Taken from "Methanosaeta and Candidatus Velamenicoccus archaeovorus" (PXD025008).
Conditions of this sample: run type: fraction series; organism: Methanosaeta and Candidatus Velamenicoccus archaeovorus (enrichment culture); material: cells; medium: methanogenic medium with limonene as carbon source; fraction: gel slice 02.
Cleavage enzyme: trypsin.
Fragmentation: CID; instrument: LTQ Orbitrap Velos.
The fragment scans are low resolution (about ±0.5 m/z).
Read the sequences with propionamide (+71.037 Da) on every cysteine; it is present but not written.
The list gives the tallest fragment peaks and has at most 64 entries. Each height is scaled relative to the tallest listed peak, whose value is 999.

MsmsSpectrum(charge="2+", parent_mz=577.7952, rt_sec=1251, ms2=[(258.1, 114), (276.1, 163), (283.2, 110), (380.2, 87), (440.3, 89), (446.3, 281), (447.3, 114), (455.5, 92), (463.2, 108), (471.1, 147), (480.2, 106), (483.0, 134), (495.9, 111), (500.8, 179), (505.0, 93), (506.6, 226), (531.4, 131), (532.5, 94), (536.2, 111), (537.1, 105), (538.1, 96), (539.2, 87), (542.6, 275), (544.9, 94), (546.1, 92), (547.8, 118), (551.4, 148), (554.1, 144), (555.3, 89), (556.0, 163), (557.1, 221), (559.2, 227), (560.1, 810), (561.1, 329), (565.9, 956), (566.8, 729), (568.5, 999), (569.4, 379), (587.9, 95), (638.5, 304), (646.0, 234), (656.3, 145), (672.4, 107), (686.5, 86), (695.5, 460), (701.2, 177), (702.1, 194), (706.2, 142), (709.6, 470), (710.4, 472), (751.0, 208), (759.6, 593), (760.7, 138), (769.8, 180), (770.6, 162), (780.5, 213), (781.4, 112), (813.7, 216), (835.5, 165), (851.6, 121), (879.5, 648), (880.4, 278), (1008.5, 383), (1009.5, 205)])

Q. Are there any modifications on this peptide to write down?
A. No, nothing to report.

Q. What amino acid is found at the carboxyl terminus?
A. K = lysine.

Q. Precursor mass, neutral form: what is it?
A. From (m/z − 1.00728) × 2 we get 1153.576 Da.

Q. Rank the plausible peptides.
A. YRYPEAVEK
Reliability: almost certain, 99%

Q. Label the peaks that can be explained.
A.
p-18(2+)	568.5
b(7)	879.5
b(8)	1008.5
y(4)	446.3
b(7) M+1	880.4
b(6)	780.5
b(8) M+1	1009.5
y(7)	835.5
y(2)	276.1
y(4) M+1	447.3
b(6) M+1	781.4
y(6)	672.4

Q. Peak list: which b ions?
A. b6, b7 and b8.

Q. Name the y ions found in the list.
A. y2, y4, y6 and y7.

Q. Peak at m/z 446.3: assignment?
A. That's y(4) at m/z 446.3, in other words the last 4 residues (AVEK), charge 1+.